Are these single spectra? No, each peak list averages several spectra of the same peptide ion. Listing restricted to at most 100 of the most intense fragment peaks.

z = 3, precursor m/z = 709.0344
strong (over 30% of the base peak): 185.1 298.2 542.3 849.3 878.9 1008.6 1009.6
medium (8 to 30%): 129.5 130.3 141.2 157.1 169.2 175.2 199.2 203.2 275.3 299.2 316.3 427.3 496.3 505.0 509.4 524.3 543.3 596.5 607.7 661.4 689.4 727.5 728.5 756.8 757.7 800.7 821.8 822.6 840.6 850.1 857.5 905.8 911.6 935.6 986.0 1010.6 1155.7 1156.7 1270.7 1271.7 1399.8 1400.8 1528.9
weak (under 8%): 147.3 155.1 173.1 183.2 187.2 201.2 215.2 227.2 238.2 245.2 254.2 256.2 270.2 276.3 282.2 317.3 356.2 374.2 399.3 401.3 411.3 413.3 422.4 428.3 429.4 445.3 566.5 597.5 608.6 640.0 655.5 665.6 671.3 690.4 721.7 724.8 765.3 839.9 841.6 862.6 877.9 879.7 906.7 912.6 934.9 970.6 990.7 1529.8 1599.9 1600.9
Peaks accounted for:
y1 +K	147.3
y2 +K	275.3
y3 +F	422.4
y4 +S	509.4
y5 +S	596.5
y6 +M	727.5
y7 +I	840.6
y8 +A	911.6
y9 +P	1008.6
y9 2+	505.0
y10 +F	1155.7
y11 +D	1270.7
y12 +E	1399.8
y13 +E	1528.9
y14 +A	1599.9
y14 2+	800.7
y15 2+ +P	849.3
y16 2+ +L	905.8
b2 +TT	203.2
b3 +I	316.3
b4 +L	429.4
b6 +PA	597.5
b9 +EED	970.6
b14	1529.8
y7-H2O	822.6
b2-H2O	185.1
b3-H2O	298.2
b4-H2O	411.3
a2	175.2
a4	401.3
y6 iso1	728.5
y7 iso1	841.6
y8 iso1	912.6
y9 iso1	1009.6
y10 iso1	1156.7
y11 iso1	1271.7
y12 iso1	1400.8
y14 iso1	1600.9
Peptide call: TTILPAEEDFPAIMSSFKK
ID confidence: 0.99
Chemical formula: C97H153N21O30S
Theoretical neutral mass: 2124.0813 Da
Share of listed intensity explained: 56%
Cleavages seen: 17 of 18
Order not shown by the fragments: none

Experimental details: Biological source: Zea mays. Dissociation method: HCD. Low-resolution MS/MS; allow 0.5 m/z on fragment masses.